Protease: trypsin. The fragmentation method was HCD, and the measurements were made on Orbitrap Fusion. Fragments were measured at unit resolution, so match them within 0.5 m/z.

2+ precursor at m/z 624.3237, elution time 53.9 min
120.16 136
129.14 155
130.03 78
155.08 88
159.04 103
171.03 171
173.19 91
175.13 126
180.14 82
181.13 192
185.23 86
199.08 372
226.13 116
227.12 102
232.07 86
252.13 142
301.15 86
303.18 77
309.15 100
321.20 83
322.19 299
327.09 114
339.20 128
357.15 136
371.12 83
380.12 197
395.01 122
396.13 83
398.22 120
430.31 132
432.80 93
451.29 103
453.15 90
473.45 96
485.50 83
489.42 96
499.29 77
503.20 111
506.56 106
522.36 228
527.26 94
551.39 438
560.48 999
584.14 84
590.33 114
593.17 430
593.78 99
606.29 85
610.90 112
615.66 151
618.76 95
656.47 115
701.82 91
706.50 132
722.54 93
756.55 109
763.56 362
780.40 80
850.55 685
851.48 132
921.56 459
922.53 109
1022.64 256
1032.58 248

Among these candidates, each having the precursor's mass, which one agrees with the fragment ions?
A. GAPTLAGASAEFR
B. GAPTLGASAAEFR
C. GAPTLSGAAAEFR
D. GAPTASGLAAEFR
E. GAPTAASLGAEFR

Answer: D
Matching b and y ions: 10 for A, 11 for B, 13 for C, 16 for D and 12 for E.

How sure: 0.99
Ion assignments:
120.16  imm(F)
129.14  b2
175.13  y1
226.13  b3
309.15  b4-H2O
322.19  y2
398.22  b5
451.29  y3
522.36  y4
551.39  y11-H2O^2
560.48  y11^2
615.66  parent-H2O^2
706.50  y6
763.56  y7
850.55  y8
851.48  y8 iso1
921.56  y9
922.53  y9 iso1
1022.64  y10